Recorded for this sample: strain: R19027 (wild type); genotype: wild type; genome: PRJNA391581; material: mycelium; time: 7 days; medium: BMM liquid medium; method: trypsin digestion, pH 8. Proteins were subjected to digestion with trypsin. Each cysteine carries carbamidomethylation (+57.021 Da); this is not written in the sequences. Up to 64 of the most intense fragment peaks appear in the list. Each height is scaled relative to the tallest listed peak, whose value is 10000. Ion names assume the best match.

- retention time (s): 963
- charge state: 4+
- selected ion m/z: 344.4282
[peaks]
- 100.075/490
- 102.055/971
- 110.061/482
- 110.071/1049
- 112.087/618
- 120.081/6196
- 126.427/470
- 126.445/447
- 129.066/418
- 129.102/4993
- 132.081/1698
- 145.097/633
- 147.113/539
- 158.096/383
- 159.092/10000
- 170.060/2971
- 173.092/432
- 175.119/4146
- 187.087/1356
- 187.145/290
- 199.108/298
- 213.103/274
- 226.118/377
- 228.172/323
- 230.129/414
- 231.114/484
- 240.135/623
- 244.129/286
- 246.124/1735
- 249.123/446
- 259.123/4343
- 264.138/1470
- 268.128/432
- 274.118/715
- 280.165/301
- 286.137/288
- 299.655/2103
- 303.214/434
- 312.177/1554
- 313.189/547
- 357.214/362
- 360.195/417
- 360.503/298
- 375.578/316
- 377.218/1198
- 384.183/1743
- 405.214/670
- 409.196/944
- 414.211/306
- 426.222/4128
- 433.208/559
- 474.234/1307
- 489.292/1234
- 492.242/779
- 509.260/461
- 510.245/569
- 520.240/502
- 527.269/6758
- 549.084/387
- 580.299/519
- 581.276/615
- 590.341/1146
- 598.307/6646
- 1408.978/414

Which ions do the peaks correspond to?
y_1 (175.119) | y_2 (312.177) | y_3 (426.222) | y_4 (527.269) | y_4^2 (264.138) | y_5 (598.307) | y_5^2 (299.655) | b_2 (228.172) | b_3 (357.214) | y_3-17 (409.196) | y_4-18 (509.260) | y_4-17 (510.245) | y_5-18 (580.299) | y_5-17 (581.276) | y_6-17^2 (384.183) | b_4-17^2 (244.129) | int(AT-28) (145.097) | int(AT) (173.092) | int(SW-28) (246.124) | int(SW) (274.118) | int(KEF) (405.214) | Imm-E (102.055) | Imm-H (110.071) | Imm-R-17 (112.087) | Imm-F (120.081) | Imm-W (159.092)

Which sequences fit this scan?
VKEFSWATNHR 99%

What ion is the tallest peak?
m/z 159.092 is Imm-W: the immonium ion of tryptophan.

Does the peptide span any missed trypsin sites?
Count: 1. Location: after K2.

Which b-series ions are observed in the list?
b2 and b3.

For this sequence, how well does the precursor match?
Theory gives m/z 344.4283; the error is then -0.2 ppm.